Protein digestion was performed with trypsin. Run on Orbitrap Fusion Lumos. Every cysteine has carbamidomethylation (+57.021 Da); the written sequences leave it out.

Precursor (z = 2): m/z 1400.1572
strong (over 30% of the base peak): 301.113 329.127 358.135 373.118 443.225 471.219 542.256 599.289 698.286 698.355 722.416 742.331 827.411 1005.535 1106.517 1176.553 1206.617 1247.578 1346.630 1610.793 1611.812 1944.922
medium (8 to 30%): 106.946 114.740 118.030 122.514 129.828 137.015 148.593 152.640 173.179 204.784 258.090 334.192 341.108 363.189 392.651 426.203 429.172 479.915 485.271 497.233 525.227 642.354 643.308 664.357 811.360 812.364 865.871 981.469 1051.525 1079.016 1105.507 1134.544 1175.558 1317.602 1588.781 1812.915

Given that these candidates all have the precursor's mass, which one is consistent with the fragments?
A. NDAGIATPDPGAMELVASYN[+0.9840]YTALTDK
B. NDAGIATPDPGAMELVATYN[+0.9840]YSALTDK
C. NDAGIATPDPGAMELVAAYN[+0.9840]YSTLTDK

Answer: C

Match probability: 98%
Fragment assignments: {"b_4": 358.14, "y_11": 1247.58, "y_10": 1176.55, "y_18": 1944.92, "y_7": 827.41, "int(PGAMEL)": 599.29, "b_3": 301.11, "b_5": 471.22, "y_12": 1346.63, "b_6": 542.26, "a_5": 443.23, "y_9 M+1": 1106.52, "b_4-17": 341.11, "y_3": 363.19, "y_20^2": 1079.02, "b_7": 643.31, "y_9": 1105.51, "y_6": 664.36, "y_14": 1588.78, "b_6-17": 525.23}